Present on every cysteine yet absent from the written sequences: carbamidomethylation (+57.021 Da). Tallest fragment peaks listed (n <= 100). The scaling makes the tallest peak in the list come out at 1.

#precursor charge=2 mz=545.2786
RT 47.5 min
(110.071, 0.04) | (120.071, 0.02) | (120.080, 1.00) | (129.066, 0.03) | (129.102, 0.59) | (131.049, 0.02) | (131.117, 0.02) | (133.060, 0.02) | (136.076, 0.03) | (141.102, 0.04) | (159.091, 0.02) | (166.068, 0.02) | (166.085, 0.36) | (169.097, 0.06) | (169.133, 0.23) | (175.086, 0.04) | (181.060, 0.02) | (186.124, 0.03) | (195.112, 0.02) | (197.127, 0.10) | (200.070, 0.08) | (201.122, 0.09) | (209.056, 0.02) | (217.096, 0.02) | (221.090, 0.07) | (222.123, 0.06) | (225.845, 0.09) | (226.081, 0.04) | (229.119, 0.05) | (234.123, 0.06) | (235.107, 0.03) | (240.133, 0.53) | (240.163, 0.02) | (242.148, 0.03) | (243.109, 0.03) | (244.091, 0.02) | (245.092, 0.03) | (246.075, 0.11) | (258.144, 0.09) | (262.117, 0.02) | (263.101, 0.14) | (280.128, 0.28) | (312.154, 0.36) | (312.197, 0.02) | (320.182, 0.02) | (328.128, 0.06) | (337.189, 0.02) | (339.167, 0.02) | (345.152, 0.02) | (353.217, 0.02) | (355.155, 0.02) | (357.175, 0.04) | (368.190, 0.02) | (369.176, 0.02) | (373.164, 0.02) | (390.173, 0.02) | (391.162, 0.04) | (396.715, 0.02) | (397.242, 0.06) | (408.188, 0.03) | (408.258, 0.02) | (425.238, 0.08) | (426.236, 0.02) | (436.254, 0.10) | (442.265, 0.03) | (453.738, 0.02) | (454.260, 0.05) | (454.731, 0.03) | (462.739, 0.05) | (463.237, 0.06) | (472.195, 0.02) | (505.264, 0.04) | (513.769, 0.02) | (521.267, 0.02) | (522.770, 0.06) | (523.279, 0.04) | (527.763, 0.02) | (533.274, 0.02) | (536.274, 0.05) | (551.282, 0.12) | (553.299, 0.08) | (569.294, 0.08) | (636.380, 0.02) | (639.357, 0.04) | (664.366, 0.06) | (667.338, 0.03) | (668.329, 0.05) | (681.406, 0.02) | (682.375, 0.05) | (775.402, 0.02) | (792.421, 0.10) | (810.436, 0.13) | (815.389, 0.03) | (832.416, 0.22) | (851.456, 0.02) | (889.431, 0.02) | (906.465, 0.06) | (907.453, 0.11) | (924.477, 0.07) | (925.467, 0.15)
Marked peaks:
y1 +F	166.085
y2 +N	280.128
y3 +Q	408.188
y4 +L	521.267
y7 +PVD	832.416
b2 +EK	258.144
b4 +PV	454.260
b5 +D	569.294
b6 +L	682.375
b7 +Q	810.436
b8 +N	924.477
b8(2+)	462.739
y2-H2O	262.117
y2-NH3	263.101
y3-H2O	390.173
y3-NH3	391.162
y7-NH3	815.389
b2-H2O	240.133
b3-H2O	337.189
b4-H2O	436.254
b5-H2O	551.282
b6-H2O	664.366
b7-H2O	792.421
b7-H2O(2+)	396.715
b8-H2O	906.465
b8-NH3	907.453
b8-H2O(2+)	453.738
precursor-H2O(2+)	536.274
int PV-CO	169.133
int PV	197.127
int DL-CO	201.122
int DL	229.119
int LQ	242.148
int QN	243.109
int PVD	312.154
int DLQ	357.175
int PVDL	425.238
int PVDLQ	553.299
int PVDLQN	667.338
imm F	120.080
b8(2+) isotope	463.237
Rank 1: EKPVDLQNF
Match probability: 99%
Molecular formula: C49H76N12O16
Calculated monoisotopic mass: 1088.5502 Da
Protein's organism: Homo sapiens
Residues whose order the peaks leave open: E1-K2, P3-V4

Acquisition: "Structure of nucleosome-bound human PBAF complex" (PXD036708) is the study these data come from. This one is from Homo sapiens. PBAF (expressed in Expi293F cells) mixed 1:1 with acetylated nucleosome plus ADP-BeF3, cross-linked with DSS, acetone precipitated, reduced, alkylated, trypsin digested, C18 desalted; EASY-nLC, Q Exactive DDA, pLink2 analysis. Sample details: strain: Expi293F; material: purified recombinant PBAF complex bound to acetylated nucleosome; treatment: DSS cross-linking with ADP-BeF3. Cleaved with trypsin. Acquired on Q Exactive with HCD.